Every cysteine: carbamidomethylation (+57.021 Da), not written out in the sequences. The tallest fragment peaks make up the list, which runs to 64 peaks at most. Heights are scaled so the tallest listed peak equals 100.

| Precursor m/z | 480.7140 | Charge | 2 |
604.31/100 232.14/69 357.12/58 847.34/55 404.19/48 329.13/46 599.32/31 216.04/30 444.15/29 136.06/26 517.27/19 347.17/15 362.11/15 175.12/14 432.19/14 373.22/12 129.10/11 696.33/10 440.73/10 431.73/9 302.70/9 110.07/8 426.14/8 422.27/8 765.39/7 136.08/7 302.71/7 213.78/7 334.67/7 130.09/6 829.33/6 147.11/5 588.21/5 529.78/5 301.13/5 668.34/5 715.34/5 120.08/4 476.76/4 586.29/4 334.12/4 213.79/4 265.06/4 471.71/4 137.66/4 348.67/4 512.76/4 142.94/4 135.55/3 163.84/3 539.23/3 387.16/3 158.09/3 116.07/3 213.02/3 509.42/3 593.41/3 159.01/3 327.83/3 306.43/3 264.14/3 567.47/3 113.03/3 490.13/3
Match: LY[+79.9663]SGSPTR - 99%
Modifications: phosphorylation on Y2
Precursor error: +2.2 ppm
Intensity explained: 49%
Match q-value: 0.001
Protein: GATOR2 complex protein WDR59 (WDR59, Q6PJI9)
Protein positions: 599-606
Organism: Homo sapiens
Order not shown by the fragments: G4-S5, P6-T7
Explained peaks: 175.12 -> y1; 373.22 -> y3; 517.27 -> y5; 604.31 -> y6; 847.34 -> y7; 357.12 -> b2; 444.15 -> b3; 588.21 -> b5; 158.09 -> y1-NH3; 586.29 -> y6-H2O; 829.33 -> y7-H2O; 426.14 -> b3-H2O; 329.13 -> a2; 431.73 -> parent-H3PO4++; 471.71 -> parent-H2O++; 136.08 -> imm Y; 216.04 -> imm Y(ph)

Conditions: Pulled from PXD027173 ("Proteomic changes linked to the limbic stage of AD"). Derived from Homo sapiens. Cryostat sections lysed in SDS/DTT, alkylated, ethanol precipitated; lysines chemically acetylated with NAS-d3 for global/acetylome, or Fe(III)-IMAC phosphopeptide enrichment; tryptic digestion; nanoLC C18 on Q Exactive HF-X, top20 or top15 DDA. Sample conditions: material: brain tissue, hippocampal formation; clinical group: Alzheimer's disease (Braak stage III-IV); extract: Fe(III)-IMAC phosphopeptide enrichment. The sample was digested using trypsin. The experiment used HCD for fragmentation.